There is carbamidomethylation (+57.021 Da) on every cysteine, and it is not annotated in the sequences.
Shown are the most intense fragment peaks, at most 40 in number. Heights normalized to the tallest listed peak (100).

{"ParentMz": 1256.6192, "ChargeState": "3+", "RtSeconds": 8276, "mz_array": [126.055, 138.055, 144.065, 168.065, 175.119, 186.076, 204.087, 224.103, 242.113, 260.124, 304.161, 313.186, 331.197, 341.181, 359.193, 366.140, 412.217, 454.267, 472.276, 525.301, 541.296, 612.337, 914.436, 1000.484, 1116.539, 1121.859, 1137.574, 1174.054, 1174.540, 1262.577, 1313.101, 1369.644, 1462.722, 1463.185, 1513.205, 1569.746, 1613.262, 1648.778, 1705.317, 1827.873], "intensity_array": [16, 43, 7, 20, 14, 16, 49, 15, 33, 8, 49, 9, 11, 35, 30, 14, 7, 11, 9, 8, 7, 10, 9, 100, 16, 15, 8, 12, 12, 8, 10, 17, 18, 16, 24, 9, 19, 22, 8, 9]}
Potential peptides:
1. GTTVIASLTSVLYDDKEFPNPEKFDPSHFLDER, probability 90%
Modifications: none
Bond coverage: 15 of 32
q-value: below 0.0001
Protein match: unspecific monooxygenase (Cyp2c65, Q148B1)
Residues: 384-416
Species: Mus musculus
Measured neutral mass: 3766.836 Da
Order taken from the database: G1-T3, T9-V11, Y13-D14, K16-F18, P19-K23, F24-D25, P26-D31
Peak identities: y1 175.12; y2 304.16; y8 1000.48; y10 1262.58; y15 1827.87; y15(2+) 914.44; y18(2+) 1116.54; y19(2+) 1174.05; y21(2+) 1313.10; y22(2+) 1369.64; y25(2+) 1513.21; y26(2+) 1569.75; y27(2+) 1613.26; y28(2+) 1648.78; y29(2+) 1705.32; b3 260.12; b4 359.19; b5 472.28; b3-H2O 242.11; b4-H2O 341.18; b5-H2O 454.27; b6-H2O 525.30; b7-H2O 612.34; a4 331.20

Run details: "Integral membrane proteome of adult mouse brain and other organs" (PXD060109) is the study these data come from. Source species: Mus musculus. Sample details: genotype: wild type; material: intestine; extract: integral membrane fraction (carbonate-extracted); time: adult. The proteins underwent trypsin digestion.